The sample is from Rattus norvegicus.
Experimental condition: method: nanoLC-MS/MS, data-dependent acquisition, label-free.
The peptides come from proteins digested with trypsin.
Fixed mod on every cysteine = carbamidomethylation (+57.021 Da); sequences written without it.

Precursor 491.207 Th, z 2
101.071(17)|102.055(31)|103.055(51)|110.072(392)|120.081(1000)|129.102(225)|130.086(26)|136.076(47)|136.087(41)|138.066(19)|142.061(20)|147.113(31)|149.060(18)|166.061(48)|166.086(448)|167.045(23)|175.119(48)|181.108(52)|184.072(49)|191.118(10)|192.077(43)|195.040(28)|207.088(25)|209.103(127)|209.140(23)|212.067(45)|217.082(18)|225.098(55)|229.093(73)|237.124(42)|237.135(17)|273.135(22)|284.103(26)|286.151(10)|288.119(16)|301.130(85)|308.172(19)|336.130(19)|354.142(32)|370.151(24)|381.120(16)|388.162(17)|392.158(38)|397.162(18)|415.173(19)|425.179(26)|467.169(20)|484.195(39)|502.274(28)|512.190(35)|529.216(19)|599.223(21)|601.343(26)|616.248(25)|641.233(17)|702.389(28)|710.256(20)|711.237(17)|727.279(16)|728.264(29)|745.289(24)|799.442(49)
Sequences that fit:
1. NNYHSEAF - 0.99
Mods: none
Formula: C43H56N12O15
Theoretical neutral mass: 980.3988 Da
Share of listed intensity explained: 68%
Backbone bonds with an ion: 6 of 7
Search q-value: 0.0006
Neutral mass: 980.399 Da
Cleavage: one end was not made by the enzyme
Interpreted peaks: y1 166.09; y2 237.12; b2 229.09; b3 392.16; b4 529.22; b5 616.25; b6 745.29; y7-H2O^2 425.18; b2-NH3 212.07; b4-NH3 512.19; b5-NH3 599.22; b6-H2O 727.28; b6-NH3 728.26; internal-HS-H2O 207.09; internal-SE 217.08; internal-HS 225.10; internal-YH-CO 273.14; internal-SEA 288.12; internal-YH 301.13; internal-HSE-H2O 336.13; internal-HSE 354.14; internal-YHS-H2O 370.15; internal-YHS 388.16; internal-NYH 415.17; imm(E) 102.06; imm(H) 110.07; imm(F) 120.08; imm(Y) 136.08